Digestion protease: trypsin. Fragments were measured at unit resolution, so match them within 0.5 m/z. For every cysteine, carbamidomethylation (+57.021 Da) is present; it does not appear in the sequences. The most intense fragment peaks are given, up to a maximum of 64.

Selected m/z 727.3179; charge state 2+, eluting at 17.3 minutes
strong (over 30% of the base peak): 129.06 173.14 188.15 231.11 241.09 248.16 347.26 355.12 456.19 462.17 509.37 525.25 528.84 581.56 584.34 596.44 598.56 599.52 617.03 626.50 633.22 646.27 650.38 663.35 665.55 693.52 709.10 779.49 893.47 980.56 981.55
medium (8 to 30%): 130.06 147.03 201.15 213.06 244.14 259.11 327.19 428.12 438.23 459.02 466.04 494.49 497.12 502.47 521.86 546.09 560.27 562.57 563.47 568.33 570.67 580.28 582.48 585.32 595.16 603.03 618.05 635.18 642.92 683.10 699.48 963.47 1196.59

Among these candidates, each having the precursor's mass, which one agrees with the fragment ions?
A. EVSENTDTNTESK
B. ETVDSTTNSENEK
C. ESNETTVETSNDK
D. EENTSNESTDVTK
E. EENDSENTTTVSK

Candidate D: EENTSNESTDVTK. Match counts for b and y ions: 1 for A, 5 for B, 5 for C, 11 for D and 3 for E.

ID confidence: confident, 99%
Explained peaks: 980.56 (y9) | 650.38 (y6) | 893.47 (y8) | 248.16 (y2) | 129.06 (y1-18) | 462.17 (y4) | 355.12 (b3-18) | 981.55 (y9+i) | 347.26 (y3) | 231.11 (a2) | 241.09 (b2-18) | 779.49 (y7) | 456.19 (b4-18) | 598.56 (y11(2+)) | 563.47 (y5) | 963.47 (y9-17) | 259.11 (b2) | 147.03 (y1) | 438.23 (y8-18(2+))